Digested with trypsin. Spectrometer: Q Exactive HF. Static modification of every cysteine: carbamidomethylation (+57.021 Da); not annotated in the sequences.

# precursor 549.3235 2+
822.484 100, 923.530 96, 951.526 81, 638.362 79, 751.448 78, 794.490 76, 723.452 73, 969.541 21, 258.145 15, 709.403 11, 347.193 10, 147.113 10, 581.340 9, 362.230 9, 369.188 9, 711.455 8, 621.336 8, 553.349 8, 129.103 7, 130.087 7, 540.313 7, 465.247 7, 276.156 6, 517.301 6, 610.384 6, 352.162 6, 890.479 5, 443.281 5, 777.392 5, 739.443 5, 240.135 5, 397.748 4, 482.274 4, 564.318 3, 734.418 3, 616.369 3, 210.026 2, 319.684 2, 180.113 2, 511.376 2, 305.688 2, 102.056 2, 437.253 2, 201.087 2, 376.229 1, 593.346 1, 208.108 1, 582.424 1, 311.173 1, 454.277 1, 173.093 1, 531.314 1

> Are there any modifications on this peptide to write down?
No modification to report.

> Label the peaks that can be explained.
imm E at 102.06 | y1-H2O at 129.10 | y1-NH3 at 130.09 | y1 at 147.11 | internal AE-CO at 173.09 | internal AE at 201.09 | y2-H2O at 258.15 | y2 at 276.16 | b6-NH3(2+) at 311.17 | b6(2+) at 319.68 | y3 at 347.19 | b3-NH3 at 352.16 | b3 at 369.19 | b7(2+) at 376.23 | y8(2+) at 443.28 | a4 at 454.28 | b4-NH3 at 465.25 | b4 at 482.27 | y5 at 517.30 | precursor-H2O(2+) at 540.31 | a5 at 553.35 | b5-NH3 at 564.32 | b5 at 581.34 | y6 at 616.37 | b6-NH3 at 621.34 | b6 at 638.36 | a7 at 723.45 | b7-NH3 at 734.42 | b7 at 751.45 | a8 at 794.49 | b8 at 822.48 | a9 at 923.53 | b9 at 951.53

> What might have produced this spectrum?
PDRLVGIAEK
How sure: 0.90

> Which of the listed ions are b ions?
b3, b4, b5, b6, b7, b8 and b9.

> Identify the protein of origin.
Cytochrome c oxidase polypeptide II (cox2a, Q9AU05), residues 271 to 280.

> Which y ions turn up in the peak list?
y1, y2, y3, y5, y6 and y8.